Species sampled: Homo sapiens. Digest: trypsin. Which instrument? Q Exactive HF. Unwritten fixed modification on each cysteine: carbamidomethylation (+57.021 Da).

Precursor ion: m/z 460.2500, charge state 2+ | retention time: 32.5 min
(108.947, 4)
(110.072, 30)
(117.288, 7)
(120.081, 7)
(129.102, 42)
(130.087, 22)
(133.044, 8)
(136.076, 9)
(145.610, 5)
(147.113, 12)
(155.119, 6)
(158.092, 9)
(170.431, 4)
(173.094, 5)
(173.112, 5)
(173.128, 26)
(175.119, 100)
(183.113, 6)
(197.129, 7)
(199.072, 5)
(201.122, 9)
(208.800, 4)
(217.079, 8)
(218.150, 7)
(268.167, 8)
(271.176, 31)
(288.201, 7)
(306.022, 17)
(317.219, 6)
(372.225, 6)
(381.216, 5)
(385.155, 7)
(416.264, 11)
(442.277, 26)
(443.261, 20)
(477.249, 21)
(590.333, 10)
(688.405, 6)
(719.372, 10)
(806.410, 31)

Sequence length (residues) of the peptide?
Residues: 8.

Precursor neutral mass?
A neutral mass of 918.485 Da follows from (m/z − 1.00728) × 2.

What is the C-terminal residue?
Lysine (K).

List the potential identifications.
1) LSEICVAK	99%

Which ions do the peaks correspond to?
147.113 = y1; 218.150 = y2; 317.219 = y3; 477.249 = y4; 590.333 = y5; 719.372 = y6; 806.410 = y7; 201.122 = b2; 129.102 = y1-H2O; 130.087 = y1-NH3; 183.113 = b2-H2O; 173.128 = a2; 133.044 = C(cam) immonium

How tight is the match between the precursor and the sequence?
The calculated m/z equals 460.2495; accordingly, the error equals +1.1 ppm.

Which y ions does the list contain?
y1, y2, y3, y4, y5, y6 and y7.